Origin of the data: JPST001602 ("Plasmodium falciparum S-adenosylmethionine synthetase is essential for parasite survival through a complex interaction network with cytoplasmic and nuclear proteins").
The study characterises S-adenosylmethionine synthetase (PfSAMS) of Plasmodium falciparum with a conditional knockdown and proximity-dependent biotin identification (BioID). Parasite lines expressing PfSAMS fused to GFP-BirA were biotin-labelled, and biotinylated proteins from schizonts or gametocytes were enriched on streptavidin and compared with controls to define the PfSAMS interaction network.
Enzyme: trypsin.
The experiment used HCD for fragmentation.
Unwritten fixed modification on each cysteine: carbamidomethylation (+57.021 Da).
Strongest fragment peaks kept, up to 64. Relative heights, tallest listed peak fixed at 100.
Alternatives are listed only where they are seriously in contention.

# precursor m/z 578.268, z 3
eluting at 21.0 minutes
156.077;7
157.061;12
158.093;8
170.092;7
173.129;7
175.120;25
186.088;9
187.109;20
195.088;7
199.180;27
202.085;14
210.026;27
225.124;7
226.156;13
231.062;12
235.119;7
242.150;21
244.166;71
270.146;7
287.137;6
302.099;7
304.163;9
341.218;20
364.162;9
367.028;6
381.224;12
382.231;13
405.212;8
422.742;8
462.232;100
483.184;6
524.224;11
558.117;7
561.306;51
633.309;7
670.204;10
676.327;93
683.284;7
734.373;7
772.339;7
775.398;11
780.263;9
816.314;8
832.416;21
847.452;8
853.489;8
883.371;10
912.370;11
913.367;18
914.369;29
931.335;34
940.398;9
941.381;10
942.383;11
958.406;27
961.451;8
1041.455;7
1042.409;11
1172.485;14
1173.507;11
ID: SNQGHTFEGVDVGTER
Assignment confidence: firm, 99%
PTMs: none
Chemical formula: C71H109N23O28
Calculated monoisotopic mass: 1731.7812 Da
Share of listed intensity explained: 46%
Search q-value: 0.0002
Termini: one end was not made by the enzyme
Residues whose order the peaks leave open: S1-N2, Q3-H5, T6-F7
Identified fragments: 158.093 [y1-NH3], 175.120 [y1], 186.088 [int. QG], 195.088 [int. GH], 202.085 [b2], 287.137 [y2-NH3], 304.163 [y2], 405.212 [y3], 462.232 [y4], 524.224 [b5], 561.306 [y5], 676.327 [y6], 772.339 [b7], 775.398 [y7], 832.416 [y8], 883.371 [b8-H2O], 940.398 [b9-H2O], 941.381 [b9-NH3], 942.383 [b9-NH3 isotope], 958.406 [b9], 961.451 [y9]